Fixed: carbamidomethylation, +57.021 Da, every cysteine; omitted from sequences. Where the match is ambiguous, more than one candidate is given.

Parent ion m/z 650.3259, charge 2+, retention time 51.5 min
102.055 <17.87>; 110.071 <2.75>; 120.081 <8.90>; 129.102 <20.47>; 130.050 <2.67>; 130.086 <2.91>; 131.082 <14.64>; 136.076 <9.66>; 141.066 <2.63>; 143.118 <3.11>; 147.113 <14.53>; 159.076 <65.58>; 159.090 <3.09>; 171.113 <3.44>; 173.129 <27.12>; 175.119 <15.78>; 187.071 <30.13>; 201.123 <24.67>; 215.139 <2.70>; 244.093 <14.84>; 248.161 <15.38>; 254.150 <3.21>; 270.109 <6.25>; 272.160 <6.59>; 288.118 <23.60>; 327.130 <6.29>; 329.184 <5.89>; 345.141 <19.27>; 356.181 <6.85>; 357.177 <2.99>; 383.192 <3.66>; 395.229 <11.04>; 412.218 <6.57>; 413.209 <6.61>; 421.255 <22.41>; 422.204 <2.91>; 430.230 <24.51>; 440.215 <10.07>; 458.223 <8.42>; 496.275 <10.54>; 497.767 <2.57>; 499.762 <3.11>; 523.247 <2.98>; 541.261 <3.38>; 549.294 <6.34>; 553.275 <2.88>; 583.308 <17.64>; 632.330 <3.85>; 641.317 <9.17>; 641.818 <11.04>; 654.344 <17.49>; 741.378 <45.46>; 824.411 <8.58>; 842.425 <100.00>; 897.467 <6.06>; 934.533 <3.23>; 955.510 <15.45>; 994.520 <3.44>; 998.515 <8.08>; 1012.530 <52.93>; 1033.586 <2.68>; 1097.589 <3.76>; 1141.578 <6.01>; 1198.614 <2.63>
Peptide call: TGEGLTSASTFTK
Match probability: 99%
PTMs: none; Calculated monoisotopic mass: 1298.6354 Da; Matched intensity: 78%; Cleavages seen: 11 of 12; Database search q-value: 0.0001
Matched peaks:
102.055 <17.87> [E immonium]; 110.071 <2.75> [none]; 120.081 <8.90> [F immonium]; 129.102 <20.47> [y1-H2O+]; 130.050 <2.67> [none]; 130.086 <2.91> [y1-NH3+]; 131.082 <14.64> [a2+]; 136.076 <9.66> [none]; 141.066 <2.63> [b2-H2O+]; 143.118 <3.11> [int(GL-CO)]; 147.113 <14.53> [y1+]; 159.076 <65.58> [b2+]; 159.090 <3.09> [none]; 171.113 <3.44> [int(GL)]; 173.129 <27.12> [none]; 175.119 <15.78> [none]; 187.071 <30.13> [int(GE)]; 201.123 <24.67> [none]; 215.139 <2.70> [int(LT)]; 244.093 <14.84> [int(GEG)]; 248.161 <15.38> [y2+]; 254.150 <3.21> [int(GLT-H2O)]; 270.109 <6.25> [b3-H2O+]; 272.160 <6.59> [int(GLT)]; 288.118 <23.60> [b3+]; 327.130 <6.29> [b4-H2O+]; 329.184 <5.89> [none]; 345.141 <19.27> [b4+]; 356.181 <6.85> [none]; 357.177 <2.99> [int(GEGL)]; 383.192 <3.66> [none]; 395.229 <11.04> [y3+]; 412.218 <6.57> [none]; 413.209 <6.61> [none]; 421.255 <22.41> [none]; 422.204 <2.91> [none]; 430.230 <24.51> [a5+]; 440.215 <10.07> [b5-H2O+]; 458.223 <8.42> [b5+]; 496.275 <10.54> [y4+]; 497.767 <2.57> [y10-H2O++]; 499.762 <3.11> [none]; 523.247 <2.98> [none]; 541.261 <3.38> [b6-H2O+]; 549.294 <6.34> [none]; 553.275 <2.88> [none]; 583.308 <17.64> [y5+]; 632.330 <3.85> [none]; 641.317 <9.17> [precursor-H2O++]; 641.818 <11.04> [precursor-NH3++]; 654.344 <17.49> [y6+]; 741.378 <45.46> [y7+]; 824.411 <8.58> [y8-H2O+]; 842.425 <100.00> [y8+]; 897.467 <6.06> [none]; 934.533 <3.23> [none]; 955.510 <15.45> [y9+]; 994.520 <3.44> [y10-H2O+]; 998.515 <8.08> [none]; 1012.530 <52.93> [y10+]; 1033.586 <2.68> [none]; 1097.589 <3.76> [none]; 1141.578 <6.01> [y11+]; 1198.614 <2.63> [none]

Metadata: Cleavage enzyme: trypsin.